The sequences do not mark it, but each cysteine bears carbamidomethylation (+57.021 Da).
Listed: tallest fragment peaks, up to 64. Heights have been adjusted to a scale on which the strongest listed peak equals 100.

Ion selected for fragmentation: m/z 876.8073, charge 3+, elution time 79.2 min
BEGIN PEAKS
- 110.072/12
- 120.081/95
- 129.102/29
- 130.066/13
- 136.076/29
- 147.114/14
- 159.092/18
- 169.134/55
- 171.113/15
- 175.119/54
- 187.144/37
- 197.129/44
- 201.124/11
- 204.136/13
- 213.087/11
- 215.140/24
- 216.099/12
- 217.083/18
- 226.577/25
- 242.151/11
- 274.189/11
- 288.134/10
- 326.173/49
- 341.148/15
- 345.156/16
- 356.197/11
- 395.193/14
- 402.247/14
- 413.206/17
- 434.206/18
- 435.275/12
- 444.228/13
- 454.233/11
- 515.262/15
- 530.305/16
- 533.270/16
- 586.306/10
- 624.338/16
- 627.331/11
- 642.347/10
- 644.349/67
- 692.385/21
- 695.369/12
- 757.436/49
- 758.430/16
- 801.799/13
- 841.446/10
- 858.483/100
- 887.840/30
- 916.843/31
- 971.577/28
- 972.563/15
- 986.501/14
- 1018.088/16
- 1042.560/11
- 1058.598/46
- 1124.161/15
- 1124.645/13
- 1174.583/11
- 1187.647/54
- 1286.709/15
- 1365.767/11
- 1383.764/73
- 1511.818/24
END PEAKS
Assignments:
858.483 y7+
120.081 imm. F
1383.764 y12+
644.349 y5+
169.134 internal PV-CO
1187.647 y10+
175.119 y1+
757.436 y6+
326.173 internal PVE
1058.598 y9+
197.129 internal PV
187.144 internal TL-CO
971.577 y8+
215.140 internal TL
1511.818 y14+
692.385 y12++
434.206 b5+
217.083 internal ES
413.206 internal PVES
533.270 b6+
530.305 y4+
345.156 b4-H2O+
515.262 b6-H2O+
1286.709 y11+
171.113 internal AV
986.501 b11-H2O+
402.247 y3+
216.099 b3+
274.189 y2+
201.124 internal SL
1365.767 y12-H2O+
242.151 internal AVA
627.331 y5-NH3+
356.197 internal LNQ
586.306 b7-H2O+
841.446 y7-NH3+
Sequence: GASFAVADATLLGAPVESLTLNQQVR 99%
Mods: none
Calculated monoisotopic mass: 2627.3919 Da
Error: +3.1 ppm
Explained intensity: 71%
Observed mass: 2627.400 Da
Order not shown by the fragments: G1-S3, F4-A5, A7-L12, G13-A14

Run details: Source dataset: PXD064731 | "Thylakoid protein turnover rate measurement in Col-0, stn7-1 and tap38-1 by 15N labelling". The sample comes from Arabidopsis thaliana. Conditions of this sample: strain: Col-0; genotype: wild type; treatment: 15N metabolic labelling. Digest: trypsin. Measured on Orbitrap Exploris 240 (HCD).